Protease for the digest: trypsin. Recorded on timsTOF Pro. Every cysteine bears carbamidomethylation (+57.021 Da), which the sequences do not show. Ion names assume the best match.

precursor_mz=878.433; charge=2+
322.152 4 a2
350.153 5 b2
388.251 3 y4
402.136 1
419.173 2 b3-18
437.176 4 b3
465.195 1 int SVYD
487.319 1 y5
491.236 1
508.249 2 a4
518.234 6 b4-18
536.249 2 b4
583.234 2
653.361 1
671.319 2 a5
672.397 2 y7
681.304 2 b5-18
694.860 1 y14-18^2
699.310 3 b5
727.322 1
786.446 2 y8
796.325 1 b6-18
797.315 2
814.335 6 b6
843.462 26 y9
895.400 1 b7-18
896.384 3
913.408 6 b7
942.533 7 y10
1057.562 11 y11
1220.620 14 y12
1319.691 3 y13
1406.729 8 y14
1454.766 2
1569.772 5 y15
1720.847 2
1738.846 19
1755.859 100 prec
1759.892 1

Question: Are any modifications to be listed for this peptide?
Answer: The answer is no.

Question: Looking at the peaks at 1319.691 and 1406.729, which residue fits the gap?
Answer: Gap 87.038: serine (S), residue mass 87.032.

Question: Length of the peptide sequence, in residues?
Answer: It has 16 residues.

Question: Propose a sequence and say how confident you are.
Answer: WYSVYDVGNNAVGLAK, probability 99%

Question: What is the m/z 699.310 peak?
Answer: m/z 699.310 corresponds to b5, i.e. the first 5 residues (WYSVY), charge 1+.

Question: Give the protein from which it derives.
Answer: Peptidase A1 domain-containing protein (PDIGIT_LOCUS8039, A0A9W4UGL7), residues 330 to 345.